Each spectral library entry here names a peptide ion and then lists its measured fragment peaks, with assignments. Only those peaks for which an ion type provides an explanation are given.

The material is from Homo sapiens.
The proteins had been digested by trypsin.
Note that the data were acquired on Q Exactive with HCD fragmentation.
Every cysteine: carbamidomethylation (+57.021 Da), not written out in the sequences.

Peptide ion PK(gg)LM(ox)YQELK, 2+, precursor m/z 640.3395
(101.07,0.08) Imm-Q
(102.06,0.12) Imm-E
(129.10,0.74) y1-18
(130.09,0.49) y1-17
(136.08,0.68) Imm-Y
(147.11,0.69) y1
(242.19,0.09) y2-18
(260.20,0.52) y2
(300.66,0.05) b4^2
(312.20,0.13) a2
(340.20,0.27) b2
(371.23,0.11) y3-18
(425.29,0.08) a3
(446.22,0.06) b6^2
(453.28,0.15) b3
(536.32,0.09) b4-64
(591.81,0.06) y8^2
(600.32,0.18) b4
(608.34,1.00) prec-64^2
(680.36,0.10) y5
(699.39,0.11) b5-64
(763.40,0.16) y6-64
(876.49,0.27) y7-64
(891.44,0.06) b6
(940.48,0.15) y7
(956.49,0.21) b7-64
(1020.48,0.10) b7
(1069.57,0.07) b8-64
(1118.62,0.06) y8-64
Estimated confidence: very high